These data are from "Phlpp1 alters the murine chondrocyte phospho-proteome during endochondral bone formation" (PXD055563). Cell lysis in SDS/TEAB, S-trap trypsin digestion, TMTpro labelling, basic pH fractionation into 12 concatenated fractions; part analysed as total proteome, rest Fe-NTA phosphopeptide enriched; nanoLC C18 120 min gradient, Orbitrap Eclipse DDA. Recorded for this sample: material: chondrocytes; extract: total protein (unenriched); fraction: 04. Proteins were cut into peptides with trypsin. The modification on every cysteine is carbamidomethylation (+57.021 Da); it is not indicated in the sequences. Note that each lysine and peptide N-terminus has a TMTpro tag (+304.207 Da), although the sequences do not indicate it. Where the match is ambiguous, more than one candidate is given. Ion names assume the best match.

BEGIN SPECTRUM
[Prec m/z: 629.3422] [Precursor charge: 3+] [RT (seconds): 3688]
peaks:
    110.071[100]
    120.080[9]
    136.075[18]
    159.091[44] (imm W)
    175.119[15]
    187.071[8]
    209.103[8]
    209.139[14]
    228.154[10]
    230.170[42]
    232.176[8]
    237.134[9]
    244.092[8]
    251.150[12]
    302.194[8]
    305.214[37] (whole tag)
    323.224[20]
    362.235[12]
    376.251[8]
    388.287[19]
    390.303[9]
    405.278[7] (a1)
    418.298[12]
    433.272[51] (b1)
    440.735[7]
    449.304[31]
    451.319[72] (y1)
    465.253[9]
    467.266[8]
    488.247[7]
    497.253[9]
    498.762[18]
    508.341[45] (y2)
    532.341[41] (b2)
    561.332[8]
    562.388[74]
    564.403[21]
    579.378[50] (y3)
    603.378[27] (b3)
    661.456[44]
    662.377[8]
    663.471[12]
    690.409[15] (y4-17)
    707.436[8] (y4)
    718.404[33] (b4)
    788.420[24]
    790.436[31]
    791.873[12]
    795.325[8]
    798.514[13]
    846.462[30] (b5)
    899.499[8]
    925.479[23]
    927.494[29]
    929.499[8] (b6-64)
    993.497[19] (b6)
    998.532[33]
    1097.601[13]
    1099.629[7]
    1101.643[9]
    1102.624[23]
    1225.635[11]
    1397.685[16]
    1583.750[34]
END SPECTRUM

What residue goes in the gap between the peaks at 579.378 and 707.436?
Here the gap is 128.058, a match for glutamine (Q) with its residue mass of 128.059.

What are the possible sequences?
QVADQM(+15.99)WQAGK (secure, 99%)

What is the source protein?
Protein YIPF3 (Yipf3, Q3UDR8), residues 89 to 99.